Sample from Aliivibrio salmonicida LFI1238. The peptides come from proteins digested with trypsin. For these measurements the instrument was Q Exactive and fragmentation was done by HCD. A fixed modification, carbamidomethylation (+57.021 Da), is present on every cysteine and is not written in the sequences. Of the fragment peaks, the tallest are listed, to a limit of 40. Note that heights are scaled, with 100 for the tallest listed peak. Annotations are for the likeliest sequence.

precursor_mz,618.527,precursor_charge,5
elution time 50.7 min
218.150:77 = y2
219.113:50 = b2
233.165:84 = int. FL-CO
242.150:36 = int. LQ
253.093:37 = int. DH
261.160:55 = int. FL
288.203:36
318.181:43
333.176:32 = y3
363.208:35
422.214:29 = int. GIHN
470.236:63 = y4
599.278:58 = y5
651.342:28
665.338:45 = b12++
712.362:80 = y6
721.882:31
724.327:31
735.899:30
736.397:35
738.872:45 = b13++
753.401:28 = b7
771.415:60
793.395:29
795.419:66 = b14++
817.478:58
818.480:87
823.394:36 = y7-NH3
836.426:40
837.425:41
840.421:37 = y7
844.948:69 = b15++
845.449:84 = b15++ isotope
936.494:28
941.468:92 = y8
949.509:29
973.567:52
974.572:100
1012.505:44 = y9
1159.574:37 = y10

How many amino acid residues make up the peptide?
27 residues long.

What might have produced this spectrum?
FAGIHNLPINDHFLVLQFATQLEHDAK
Probability: 99%
Also possible: none